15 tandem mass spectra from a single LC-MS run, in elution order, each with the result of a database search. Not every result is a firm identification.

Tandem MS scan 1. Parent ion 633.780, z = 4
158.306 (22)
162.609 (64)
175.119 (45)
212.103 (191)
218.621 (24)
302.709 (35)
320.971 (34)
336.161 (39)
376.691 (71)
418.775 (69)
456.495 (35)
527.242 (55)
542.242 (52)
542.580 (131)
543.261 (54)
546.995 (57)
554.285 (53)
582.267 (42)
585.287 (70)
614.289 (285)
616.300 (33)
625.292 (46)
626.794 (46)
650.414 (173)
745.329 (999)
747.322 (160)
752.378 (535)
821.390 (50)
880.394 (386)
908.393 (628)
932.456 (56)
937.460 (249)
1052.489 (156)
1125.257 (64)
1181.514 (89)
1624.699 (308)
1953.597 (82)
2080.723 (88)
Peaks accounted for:
y1+ +R	175.119
y4+ +NHQ	554.285
y6+ +PT	752.378
y6++	376.691
y8+ +GQ	937.460
y9+ +N[Deamidated]	1052.489
y10+ +E	1181.514
y14+	1624.699
y14+++	542.242
b6+	614.289
b7+ +M	745.329
b8+ +Y	908.393
y10-H2O++	582.267
a8+	880.394
int(PN)	212.103
What it could be:
1) DRPSSAMYPNMTEN[Deamidated]GQPTNHQR (highly likely, 90%)

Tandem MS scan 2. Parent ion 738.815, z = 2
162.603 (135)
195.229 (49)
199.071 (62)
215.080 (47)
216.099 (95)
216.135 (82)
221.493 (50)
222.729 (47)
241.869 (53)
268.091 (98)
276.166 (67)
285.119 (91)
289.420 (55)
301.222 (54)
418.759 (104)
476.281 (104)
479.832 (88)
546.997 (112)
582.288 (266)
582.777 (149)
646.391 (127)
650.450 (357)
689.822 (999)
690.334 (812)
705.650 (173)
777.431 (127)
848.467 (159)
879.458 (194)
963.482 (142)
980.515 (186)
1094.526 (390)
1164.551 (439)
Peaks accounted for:
y4+	476.281
y6+ +GL	646.391
y7+ +M	777.431
y8+ +A	848.467
y9+ +D	963.482
y10+ +M	1094.526
b2+ +SQ	216.099
y11-H3PO4++	582.288
b2-NH3+	199.071
b3-H3PO4+	285.119
p-H3PO4++	689.822
What it could be:
1) SQS[Phospho]MDAMGLSNKK (almost certain, 98%)

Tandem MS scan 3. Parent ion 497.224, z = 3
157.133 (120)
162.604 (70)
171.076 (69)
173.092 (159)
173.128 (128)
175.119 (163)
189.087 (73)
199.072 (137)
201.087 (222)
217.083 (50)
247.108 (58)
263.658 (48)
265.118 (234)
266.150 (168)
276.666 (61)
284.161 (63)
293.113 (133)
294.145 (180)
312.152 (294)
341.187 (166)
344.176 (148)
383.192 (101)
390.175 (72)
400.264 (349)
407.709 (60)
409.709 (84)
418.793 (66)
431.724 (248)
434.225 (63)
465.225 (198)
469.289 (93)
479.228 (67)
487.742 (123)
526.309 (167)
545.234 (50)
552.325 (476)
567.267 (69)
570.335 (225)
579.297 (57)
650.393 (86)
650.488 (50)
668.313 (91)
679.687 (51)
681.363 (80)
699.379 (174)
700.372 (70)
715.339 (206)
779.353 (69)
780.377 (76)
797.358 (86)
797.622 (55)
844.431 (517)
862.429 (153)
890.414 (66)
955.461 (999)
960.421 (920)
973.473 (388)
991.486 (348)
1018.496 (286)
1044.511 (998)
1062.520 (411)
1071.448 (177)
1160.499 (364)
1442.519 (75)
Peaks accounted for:
y1+ +R	175.119
y3+ +PK	400.264
y4+ +S[Phospho]	567.267
y5+ +T	668.313
y6+ +E	797.358
y7+ +Y	960.421
y8++ +E	545.234
y9+ +A	1160.499
b2+ +ES	217.083
y4-H3PO4+	469.289
y5-H3PO4+	570.335
y6-H3PO4+	699.379
y6-H2O+	779.353
y6-H2O++	390.175
y7-H3PO4++	431.724
y8-H3PO4+	991.486
y8-H2O+	1071.448
y9-H3PO4+	1062.520
b2-H2O+	199.072
b3-H2O+	312.152
b4-H2O+	383.192
a2+	189.087
What it could be:
1) ESLAEYETS[Phospho]PKR (almost certain, 99%)

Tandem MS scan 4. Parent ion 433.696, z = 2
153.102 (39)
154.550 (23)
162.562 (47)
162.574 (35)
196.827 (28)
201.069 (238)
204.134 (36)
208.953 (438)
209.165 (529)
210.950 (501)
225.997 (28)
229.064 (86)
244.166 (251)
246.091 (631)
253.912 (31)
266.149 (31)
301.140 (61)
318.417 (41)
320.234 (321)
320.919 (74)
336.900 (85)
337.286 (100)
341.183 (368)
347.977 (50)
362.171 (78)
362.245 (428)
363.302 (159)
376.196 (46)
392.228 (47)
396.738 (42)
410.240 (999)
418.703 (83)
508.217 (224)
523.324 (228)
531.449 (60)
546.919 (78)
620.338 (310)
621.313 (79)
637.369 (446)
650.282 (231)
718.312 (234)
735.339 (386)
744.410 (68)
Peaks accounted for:
y2+ +PK	244.166
y4+ +PS[Phospho]	508.217
y6+ +NL	735.339
b2+ +MN	246.091
y4-H3PO4+	410.240
y5-H3PO4+	523.324
y6-H3PO4+	637.369
y6-NH3+	718.312
b2-NH3+	229.064
What it could be:
1) MNLPS[Phospho]PK (almost certain, 98%)

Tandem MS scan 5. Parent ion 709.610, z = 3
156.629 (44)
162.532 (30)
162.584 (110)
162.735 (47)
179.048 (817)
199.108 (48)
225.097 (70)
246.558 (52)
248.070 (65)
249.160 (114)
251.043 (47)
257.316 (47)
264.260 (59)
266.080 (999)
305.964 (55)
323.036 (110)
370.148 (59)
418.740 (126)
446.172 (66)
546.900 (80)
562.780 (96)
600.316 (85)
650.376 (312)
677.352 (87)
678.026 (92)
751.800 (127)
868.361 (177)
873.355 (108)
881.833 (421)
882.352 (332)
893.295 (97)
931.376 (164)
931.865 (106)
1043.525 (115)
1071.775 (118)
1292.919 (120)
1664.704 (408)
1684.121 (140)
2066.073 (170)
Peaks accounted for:
y1+ +C[Carbamidomethyl]	179.048
y2+ +S	266.080
b2+ +HS	225.097
b8+	893.295
b14++	751.800
b16++ +ME	881.833
b17++ +V	931.376
y2-H2O+	248.070
b16-H3PO4+	1664.704
What it could be:
1) HSDS[Phospho]TEGVGQVSHTMEVSC[Carbamidomethyl] (about even, 55%)
2) HSDST[Phospho]EGVGQVSHTMEVSC[Carbamidomethyl] (less likely, 25%)
3) HS[Phospho]DSTEGVGQVSHTMEVSC[Carbamidomethyl] (less likely, 5%)
Too few site-determining ions to place the modification firmly.

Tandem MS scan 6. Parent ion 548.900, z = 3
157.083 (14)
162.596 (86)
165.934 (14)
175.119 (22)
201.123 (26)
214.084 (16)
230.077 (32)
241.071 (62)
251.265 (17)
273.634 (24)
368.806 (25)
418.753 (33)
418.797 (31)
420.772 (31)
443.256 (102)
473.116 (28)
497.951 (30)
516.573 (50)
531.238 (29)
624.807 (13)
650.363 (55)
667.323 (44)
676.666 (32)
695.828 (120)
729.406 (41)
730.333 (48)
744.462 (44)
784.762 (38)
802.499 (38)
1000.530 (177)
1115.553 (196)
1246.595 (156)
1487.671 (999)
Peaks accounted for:
y1+ +R	175.119
y6+	729.406
y7++ +R	443.256
y8+ +D	1000.530
y9+ +D	1115.553
y10+ +M	1246.595
y11++ +S	667.323
y12++ +G	695.828
y13-H3PO4++	730.333
b3-H3PO4+	214.084
What it could be:
1) SS[Phospho]GSMDDRPSLWAR (highly likely, 85%)
2) S[Phospho]SGSMDDRPSLWAR (less likely, 15%)
Too few site-determining ions to place the modification firmly.

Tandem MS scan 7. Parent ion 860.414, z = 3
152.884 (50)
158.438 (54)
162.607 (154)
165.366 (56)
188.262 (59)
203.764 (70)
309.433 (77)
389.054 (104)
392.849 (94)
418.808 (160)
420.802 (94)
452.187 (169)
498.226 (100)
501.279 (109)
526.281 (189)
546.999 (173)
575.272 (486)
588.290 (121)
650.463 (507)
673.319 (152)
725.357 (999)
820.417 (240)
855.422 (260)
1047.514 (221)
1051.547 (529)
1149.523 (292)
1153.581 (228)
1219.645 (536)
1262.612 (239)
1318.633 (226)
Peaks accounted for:
y6+	673.319
y10+	1149.523
y10++	575.272
b6+	725.357
b9+ +PPQ	1047.514
b10++ +Q	588.290
b11+ +S	1262.612
y8-H3PO4+	855.422
y10-H3PO4+	1051.547
y10-H3PO4++	526.281
y12-H3PO4+	1219.645
What it could be:
1) DLQRPDPPQQSPAPVLS[Phospho]PGSQER (highly likely, 90%)

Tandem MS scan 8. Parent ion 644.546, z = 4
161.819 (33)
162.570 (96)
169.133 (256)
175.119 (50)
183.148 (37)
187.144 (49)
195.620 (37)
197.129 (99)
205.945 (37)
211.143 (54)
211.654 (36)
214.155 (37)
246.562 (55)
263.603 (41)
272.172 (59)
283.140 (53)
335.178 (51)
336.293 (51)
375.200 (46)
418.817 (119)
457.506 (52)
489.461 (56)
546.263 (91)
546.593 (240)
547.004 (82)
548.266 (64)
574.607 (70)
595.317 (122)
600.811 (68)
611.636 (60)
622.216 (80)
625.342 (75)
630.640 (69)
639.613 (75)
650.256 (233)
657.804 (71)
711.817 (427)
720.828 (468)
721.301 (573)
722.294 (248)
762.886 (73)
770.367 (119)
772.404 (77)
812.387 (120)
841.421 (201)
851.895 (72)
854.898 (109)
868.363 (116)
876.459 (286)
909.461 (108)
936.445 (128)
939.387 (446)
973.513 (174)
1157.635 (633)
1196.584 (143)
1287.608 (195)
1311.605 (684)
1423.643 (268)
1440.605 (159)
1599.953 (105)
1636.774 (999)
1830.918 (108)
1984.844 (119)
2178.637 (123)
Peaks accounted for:
y1+ +R	175.119
y3+ +AE	375.200
y5+ +HI	625.342
y6+ +F	772.404
y7+ +H	909.461
y10+ +GTE	1196.584
y11+ +N[Deamidated]	1311.605
y12++ +E	720.828
y13++ +V	770.367
y14+ +P	1636.774
y14+++	546.263
b5+	622.216
b6+ +V	721.301
b7+ +F	868.363
b8+ +A	939.387
y12-NH3+	1423.643
y12-H2O++	711.817
b8-H3PO4+	841.421
int(PV-CO)	169.133
int(PV)	197.129
What it could be:
1) KPS[Phospho]DNVFAPVEN[Deamidated]GTEHFHIAER (highly likely, 85%)

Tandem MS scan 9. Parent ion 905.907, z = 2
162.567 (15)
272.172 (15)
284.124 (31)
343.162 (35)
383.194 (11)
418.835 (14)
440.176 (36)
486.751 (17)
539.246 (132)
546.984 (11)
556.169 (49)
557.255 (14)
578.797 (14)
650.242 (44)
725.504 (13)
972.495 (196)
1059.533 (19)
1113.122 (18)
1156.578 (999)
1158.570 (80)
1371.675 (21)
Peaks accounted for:
y2+ +PR	272.172
y10+	972.495
y10++	486.751
y11+ +S	1059.533
y12+ +P	1156.578
y12++	578.797
b5+	556.169
b4-H3PO4+	343.162
b6-H3PO4+	557.255
What it could be:
1) SSS[Phospho]VDVPSPGGMSTVAPR (less likely, 30%)
2) S[Phospho]SSVDVPSPGGMSTVAPR (less likely, 30%)
3) SS[Phospho]SVDVPSPGGMSTVAPR (less likely, 30%)
Too few site-determining ions to place the modification firmly.

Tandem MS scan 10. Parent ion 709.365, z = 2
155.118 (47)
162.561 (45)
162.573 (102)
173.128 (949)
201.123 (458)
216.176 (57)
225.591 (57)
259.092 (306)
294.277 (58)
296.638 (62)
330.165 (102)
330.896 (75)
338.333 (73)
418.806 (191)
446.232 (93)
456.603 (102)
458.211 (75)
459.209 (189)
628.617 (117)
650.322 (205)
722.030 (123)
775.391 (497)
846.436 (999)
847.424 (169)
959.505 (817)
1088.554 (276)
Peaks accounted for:
y4+	446.232
y7+ +N[Deamidated]TL	775.391
y8+ +A	846.436
y9+ +L	959.505
y10+ +E	1088.554
b2+ +SI	201.123
b3+ +E	330.165
b4+ +E	459.209
a2+	173.128
int(EE)	259.092
What it could be:
1) SIEELAN[Deamidated]TLNNAK (more likely than not, 80%)
2) SIEELANTLN[Deamidated]NAK (less likely, 5%)
Too few site-determining ions to place the modification firmly.

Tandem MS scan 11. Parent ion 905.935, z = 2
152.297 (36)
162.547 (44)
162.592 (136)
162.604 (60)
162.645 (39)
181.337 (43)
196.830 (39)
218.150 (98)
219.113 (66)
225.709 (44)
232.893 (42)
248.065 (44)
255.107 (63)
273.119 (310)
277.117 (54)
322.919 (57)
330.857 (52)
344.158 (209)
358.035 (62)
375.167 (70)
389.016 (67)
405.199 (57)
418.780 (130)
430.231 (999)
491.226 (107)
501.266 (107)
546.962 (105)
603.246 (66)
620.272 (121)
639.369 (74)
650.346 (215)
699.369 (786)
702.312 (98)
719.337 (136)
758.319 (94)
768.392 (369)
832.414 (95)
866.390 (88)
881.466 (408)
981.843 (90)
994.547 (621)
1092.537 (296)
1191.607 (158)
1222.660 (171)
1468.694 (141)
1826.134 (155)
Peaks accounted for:
y2+ +AK	218.150
y4+ +PD	430.231
y5+ +A	501.266
y7+ +PT	699.369
y10+ +ILS[Phospho]	1092.537
y11+ +V	1191.607
b3+ +SGQ	273.119
b4+ +A	344.158
b5+ +F	491.226
b6+ +E	620.272
b7+ +V	719.337
b8+ +I	832.414
y8-H3PO4+	768.392
y9-H3PO4+	881.466
y12-H3PO4+	1222.660
b3-H2O+	255.107
b6-NH3+	603.246
b7-NH3+	702.312
int(AF)	219.113
int(FE)	277.117
What it could be:
1) SGQAFEVILS[Phospho]PTAPDAK (almost certain, 99%)

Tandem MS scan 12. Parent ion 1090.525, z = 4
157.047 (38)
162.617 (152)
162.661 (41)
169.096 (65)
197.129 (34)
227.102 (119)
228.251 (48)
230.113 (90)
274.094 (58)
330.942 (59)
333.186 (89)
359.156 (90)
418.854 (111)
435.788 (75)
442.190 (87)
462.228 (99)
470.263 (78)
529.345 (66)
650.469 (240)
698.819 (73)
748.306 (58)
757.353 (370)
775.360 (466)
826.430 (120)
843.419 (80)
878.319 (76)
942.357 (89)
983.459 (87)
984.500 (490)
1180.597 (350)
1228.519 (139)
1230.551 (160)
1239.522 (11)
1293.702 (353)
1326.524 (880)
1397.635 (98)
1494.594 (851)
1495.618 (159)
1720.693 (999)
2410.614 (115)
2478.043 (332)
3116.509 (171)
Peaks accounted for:
y3+ +SAR	333.186
y4+ +E	462.228
y7+ +PTD	775.360
y8+ +S[Phospho]	942.357
y12+	1326.524
y14+ +PA	1494.594
y16+ +PE	1720.693
b5+	470.263
b9+	984.500
b12+ +PVI	1293.702
b15++ +TQE	826.430
y7-H2O+	757.353
y14-H3PO4++	698.819
int(PA)	169.096
int(PV)	197.129
int(EP)	227.102
int(TQ)	230.113
int(TQE)	359.156
What it could be:
1) AAEVVKQEEPVITQETLPAVTQM[Oxidation]EPEPAPTADS[Phospho]PTDESAR as its M+1 isotope (highly likely, 85%)

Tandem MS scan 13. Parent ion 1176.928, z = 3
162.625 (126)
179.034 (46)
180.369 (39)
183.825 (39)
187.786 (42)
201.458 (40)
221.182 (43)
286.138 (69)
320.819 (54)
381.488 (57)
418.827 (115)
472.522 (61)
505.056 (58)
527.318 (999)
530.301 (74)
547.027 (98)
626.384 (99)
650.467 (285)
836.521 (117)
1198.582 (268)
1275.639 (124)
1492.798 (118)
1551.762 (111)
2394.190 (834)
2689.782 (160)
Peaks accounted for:
y5+	527.318
y6+ +V	626.384
y8+ +PI	836.521
y21+	2394.190
y23++ +GV	1275.639
b3+ +N[Deamidated]GI	286.138
What it could be:
1) N[Deamidated]GIYPLTAFGVPC[Carbamidomethyl]PQQPQQEAVKS[Phospho]PIVPPSVK as its M+1 isotope (about even, 60%)

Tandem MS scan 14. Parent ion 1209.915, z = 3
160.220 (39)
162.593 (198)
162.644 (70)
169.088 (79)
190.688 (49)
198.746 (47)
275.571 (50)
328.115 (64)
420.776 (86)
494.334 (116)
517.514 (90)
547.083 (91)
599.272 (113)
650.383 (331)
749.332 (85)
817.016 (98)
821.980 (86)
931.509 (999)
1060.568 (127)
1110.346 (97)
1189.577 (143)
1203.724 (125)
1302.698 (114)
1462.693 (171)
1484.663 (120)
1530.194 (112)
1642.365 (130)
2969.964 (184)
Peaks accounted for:
y9+	931.509
y10+ +E	1060.568
y11+ +E	1189.577
y12+ +L	1302.698
y13+ +C[Carbamidomethyl]	1462.693
b6-H3PO4+	599.272
int(PAIVI)	494.334
What it could be:
1) S[Phospho]AEESIPAIVILESTSTNELC[Carbamidomethyl]LEEPASTVTDLK as its M+1 isotope (less likely, 15%)
2) SAEES[Phospho]IPAIVILESTSTNELC[Carbamidomethyl]LEEPASTVTDLK as its M+1 isotope (less likely, 15%)
3) SAEESIPAIVILESTS[Phospho]TNELC[Carbamidomethyl]LEEPASTVTDLK as its M+1 isotope (less likely, 10%)
4) SAEESIPAIVILES[Phospho]TSTNELC[Carbamidomethyl]LEEPASTVTDLK as its M+1 isotope (less likely, 10%)
Too few site-determining ions to place the modification firmly.

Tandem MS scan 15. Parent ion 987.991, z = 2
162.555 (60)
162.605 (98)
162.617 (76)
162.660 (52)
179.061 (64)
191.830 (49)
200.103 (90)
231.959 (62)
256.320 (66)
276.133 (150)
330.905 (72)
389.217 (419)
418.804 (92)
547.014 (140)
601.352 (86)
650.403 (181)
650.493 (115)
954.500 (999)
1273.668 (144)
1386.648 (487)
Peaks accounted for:
y9+	954.500
y13+	1386.648
b2+ +QF	276.133
b3+ +L	389.217
int(AQ)	200.103
What it could be:
1) QFLISPPAS[Phospho]PPVGWAQSL (less likely, 30%)
2) QFLIS[Phospho]PPASPPVGWAQSL (less likely, 15%)
Too few site-determining ions to place the modification firmly.

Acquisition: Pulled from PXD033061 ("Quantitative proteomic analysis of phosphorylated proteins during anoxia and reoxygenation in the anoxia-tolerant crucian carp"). In terms of species, the sample is from Carassius carassius. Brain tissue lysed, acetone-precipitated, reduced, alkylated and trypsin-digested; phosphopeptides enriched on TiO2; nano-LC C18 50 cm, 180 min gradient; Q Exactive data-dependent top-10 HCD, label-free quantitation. Conditions of this sample: material: brain; extract: phosphopeptides (TiO2 enrichment). Cleaved with trypsin. Which instrument? Q Exactive.